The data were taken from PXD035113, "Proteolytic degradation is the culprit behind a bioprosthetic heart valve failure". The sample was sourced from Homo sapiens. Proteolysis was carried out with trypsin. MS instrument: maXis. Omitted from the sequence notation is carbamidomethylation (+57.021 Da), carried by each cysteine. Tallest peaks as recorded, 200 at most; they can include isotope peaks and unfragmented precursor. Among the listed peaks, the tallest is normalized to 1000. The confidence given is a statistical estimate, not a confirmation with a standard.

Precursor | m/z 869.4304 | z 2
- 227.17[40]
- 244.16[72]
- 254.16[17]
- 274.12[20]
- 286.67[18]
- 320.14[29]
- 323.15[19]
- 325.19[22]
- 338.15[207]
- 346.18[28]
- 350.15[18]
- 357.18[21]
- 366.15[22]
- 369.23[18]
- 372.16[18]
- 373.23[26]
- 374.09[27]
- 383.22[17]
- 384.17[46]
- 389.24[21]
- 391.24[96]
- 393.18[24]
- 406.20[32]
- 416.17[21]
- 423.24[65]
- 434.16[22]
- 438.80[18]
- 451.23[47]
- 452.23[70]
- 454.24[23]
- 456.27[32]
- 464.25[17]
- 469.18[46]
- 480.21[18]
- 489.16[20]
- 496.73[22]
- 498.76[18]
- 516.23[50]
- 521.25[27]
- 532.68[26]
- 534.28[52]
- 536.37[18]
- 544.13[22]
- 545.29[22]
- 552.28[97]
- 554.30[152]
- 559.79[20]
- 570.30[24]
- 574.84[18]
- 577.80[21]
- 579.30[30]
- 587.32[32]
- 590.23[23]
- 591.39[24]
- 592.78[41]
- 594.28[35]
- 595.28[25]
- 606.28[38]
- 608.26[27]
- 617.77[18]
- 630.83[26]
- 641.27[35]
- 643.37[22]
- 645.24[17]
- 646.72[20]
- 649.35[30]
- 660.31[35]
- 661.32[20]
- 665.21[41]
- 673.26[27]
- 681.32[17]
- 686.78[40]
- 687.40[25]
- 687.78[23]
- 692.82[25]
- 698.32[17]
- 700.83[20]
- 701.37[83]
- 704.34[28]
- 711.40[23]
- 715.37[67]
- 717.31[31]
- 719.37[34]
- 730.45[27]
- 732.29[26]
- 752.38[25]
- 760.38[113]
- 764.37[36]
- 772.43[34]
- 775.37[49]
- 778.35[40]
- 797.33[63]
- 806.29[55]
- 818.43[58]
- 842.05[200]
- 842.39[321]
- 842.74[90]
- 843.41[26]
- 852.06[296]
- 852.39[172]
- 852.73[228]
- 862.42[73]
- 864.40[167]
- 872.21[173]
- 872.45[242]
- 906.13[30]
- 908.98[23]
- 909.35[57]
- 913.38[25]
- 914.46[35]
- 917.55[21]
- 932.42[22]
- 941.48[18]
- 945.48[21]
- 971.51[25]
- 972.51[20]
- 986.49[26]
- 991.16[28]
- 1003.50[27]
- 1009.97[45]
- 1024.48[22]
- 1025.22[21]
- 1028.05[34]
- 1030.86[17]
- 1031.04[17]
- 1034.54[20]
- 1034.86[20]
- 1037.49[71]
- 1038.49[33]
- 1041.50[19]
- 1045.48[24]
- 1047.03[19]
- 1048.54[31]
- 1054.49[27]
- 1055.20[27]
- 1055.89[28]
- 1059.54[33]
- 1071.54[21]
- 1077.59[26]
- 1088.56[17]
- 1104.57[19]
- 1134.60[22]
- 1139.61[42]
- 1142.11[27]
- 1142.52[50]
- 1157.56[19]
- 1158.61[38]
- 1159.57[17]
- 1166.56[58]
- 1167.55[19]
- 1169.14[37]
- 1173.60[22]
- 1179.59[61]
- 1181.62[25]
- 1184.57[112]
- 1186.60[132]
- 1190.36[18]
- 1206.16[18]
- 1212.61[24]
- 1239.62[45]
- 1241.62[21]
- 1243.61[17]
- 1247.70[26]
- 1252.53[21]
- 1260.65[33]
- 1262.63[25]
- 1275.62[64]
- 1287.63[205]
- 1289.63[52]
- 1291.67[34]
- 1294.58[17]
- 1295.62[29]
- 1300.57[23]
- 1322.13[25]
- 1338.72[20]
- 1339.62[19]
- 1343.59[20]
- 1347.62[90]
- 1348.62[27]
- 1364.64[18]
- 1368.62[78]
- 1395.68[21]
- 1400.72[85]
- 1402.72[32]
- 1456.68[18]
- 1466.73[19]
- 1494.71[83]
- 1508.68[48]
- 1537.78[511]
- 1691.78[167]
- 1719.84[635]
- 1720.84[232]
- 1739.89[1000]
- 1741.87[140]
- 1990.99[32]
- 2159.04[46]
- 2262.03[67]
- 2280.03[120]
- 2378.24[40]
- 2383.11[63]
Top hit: EAHLTEDQIFYFPK (prob. 0.99)
Mass error: +3.0 ppm
Observed mass: 1736.846 Da
Specificity: one end was not made by the enzyme
Order not shown by the fragments: E1-A2, D7-I9, P13-K14
Peak annotations: 244.16: y(2), 320.14: b(3)-H2O, 338.15: b(3), 357.18: internal DQI, 373.23: y(3)-H2O, 391.24: y(3), 451.23: b(4), 534.28: b(5)-H2O, 552.28: b(5), 554.30: y(4), 592.78: b(10)++, 681.32: b(6), 701.37: y(5), 760.38: y(12)-H2O++, 778.35: b(7)-H2O, 1037.49: b(9), 1038.49: b(9) iso1, 1166.56: b(10)-H2O, 1184.57: b(10), 1287.63: y(10), 1347.62: b(11), 1348.62: b(11) iso1, 1400.72: y(11), 1494.71: b(12), 1537.78: y(12)